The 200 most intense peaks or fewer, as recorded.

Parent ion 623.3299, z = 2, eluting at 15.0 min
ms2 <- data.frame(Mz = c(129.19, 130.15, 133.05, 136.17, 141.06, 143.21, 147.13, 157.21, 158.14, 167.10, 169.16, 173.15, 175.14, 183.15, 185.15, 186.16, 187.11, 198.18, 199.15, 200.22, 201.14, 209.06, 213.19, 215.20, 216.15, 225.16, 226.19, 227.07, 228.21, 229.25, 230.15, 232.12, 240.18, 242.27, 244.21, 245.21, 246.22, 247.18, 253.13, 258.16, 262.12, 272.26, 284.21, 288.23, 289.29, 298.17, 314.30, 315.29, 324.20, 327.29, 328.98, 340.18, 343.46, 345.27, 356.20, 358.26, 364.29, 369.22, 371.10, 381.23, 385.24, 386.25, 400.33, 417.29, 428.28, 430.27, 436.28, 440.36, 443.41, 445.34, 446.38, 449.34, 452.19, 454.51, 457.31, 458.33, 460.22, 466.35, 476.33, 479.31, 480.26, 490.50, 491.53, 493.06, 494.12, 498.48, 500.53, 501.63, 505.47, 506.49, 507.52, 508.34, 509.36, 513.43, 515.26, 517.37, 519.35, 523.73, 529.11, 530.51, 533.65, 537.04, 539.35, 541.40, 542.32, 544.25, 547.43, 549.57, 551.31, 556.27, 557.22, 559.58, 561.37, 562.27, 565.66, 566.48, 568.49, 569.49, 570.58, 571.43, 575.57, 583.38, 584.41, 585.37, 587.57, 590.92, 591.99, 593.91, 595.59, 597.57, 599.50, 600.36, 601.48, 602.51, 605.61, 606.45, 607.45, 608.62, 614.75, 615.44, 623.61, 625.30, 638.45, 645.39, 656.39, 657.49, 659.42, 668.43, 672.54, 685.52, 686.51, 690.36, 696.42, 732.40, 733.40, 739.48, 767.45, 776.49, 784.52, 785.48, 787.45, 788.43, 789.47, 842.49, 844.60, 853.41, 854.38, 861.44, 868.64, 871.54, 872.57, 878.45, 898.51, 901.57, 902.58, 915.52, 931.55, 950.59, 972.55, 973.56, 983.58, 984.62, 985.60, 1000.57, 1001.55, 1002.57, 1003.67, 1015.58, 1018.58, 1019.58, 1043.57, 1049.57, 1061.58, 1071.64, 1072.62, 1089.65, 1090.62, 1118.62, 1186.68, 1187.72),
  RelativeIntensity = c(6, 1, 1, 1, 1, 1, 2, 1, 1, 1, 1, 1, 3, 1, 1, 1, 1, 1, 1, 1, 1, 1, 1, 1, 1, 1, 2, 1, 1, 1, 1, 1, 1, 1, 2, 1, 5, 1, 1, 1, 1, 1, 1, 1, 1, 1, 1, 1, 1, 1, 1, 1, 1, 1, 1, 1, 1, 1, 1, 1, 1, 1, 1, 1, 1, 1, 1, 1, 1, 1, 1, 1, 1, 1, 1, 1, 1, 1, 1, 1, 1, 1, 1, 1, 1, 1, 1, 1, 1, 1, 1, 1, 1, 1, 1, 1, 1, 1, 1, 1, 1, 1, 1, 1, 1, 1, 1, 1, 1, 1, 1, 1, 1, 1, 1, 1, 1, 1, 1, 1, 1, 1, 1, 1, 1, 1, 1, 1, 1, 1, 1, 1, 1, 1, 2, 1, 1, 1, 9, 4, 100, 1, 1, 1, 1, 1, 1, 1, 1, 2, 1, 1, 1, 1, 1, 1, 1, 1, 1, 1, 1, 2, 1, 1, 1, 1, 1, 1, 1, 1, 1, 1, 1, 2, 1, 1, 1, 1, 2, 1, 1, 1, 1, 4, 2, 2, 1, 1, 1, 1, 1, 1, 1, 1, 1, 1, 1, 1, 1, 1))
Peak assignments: 614.75 [parent-H2O²⁺], 129.19 [a1], 246.22 [y2], 1000.57 [b9], 175.14 [y1], 685.52 [b6], 1001.55 [b9+i], 972.55 [a9], 561.37 [y5], 1089.65 [y10], 157.21 [y1-H2O], 1071.64 [b10], 686.51 [b6+i], 298.17 [b3-NH3], 784.52 [b7], 1090.62 [y10+i], 428.28 [b4], 1072.62 [b10+i], 1018.58 [y9], 668.43 [b6-NH3], 871.54 [b8], 358.26 [y3-NH3], 983.58 [b9-NH3], 539.35 [b5-NH3], 931.55 [y8], 690.36 [y6], 767.45 [b7-NH3], 1019.58 [y9+i], 400.33 [a4]
Best match: RASIQEVSEAR (98%)
Modifications: none
Elemental formula: C50H88N18O19
Error: -1.7 ppm
Intensity explained: 19%
Protein's organism: Exaiptasia diaphana
Neutral mass: 1244.645 Da

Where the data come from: Source species: Exaiptasia diaphana. The study asks how the identity of the dinoflagellate symbiont (native Breviolum minutum versus non-native Symbiodinium microadriaticum or Durusdinium trenchii) shapes the host proteome and metabolome response of the anemone Aiptasia to heat stress. Inoculated anemones were kept at control temperature or ramped to 32 °C, with 5 replicate jars per symbiont and temperature, and the host fraction was analysed. The sample: material: host tissue fraction (symbionts removed). Peptides were produced with trypsin as the protease. Instrument used: Orbitrap Fusion Lumos. Fragmentation used: HCD. Expect fragment mass errors of up to 0.5 m/z.